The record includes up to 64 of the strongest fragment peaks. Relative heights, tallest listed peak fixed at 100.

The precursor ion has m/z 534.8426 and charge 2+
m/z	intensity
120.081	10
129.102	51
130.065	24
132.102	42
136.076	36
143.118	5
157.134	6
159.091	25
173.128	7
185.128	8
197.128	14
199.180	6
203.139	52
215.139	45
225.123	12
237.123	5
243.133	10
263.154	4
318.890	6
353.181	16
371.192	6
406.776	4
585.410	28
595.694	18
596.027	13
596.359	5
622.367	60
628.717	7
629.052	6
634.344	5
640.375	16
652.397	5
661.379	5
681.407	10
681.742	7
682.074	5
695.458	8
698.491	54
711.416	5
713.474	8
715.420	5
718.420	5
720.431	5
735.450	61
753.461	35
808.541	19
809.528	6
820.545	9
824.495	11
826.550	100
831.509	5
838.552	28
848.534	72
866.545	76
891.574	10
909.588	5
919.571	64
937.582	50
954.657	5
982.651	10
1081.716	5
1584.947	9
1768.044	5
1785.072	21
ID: ELQLRLLAL
Assignment confidence: 0.99
Mods: none | Elemental formula: C49H89N13O13 | Calculated monoisotopic mass: 1067.6703 Da | Mass error: +0.3 ppm | Explained intensity: 66% | Backbone bonds with an ion: 7 of 8 | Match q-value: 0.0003 | Taxon: Homo sapiens | Observed mass: 1067.671 Da
Peak labels: 132.10 [y1+] | 203.14 [y2+] | 585.41 [y5+] | 698.49 [y6+] | 826.55 [y7+] | 243.13 [b2+] | 371.19 [b3+] | 640.38 [b5+] | 753.46 [b6+] | 866.55 [b7+] | 937.58 [b8+] | 185.13 [y2-H2O+] | 809.53 [y7-NH3+] | 225.12 [b2-H2O+] | 353.18 [b3-H2O+] | 622.37 [b5-H2O+] | 735.45 [b6-H2O+] | 848.53 [b7-H2O+] | 919.57 [b8-H2O+] | 215.14 [a2+] | 838.55 [a7+] | 909.59 [a8+]

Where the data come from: Source species: Homo sapiens. The experiment did not involve protease digestion of the sample. For these measurements the instrument was Orbitrap Fusion Lumos.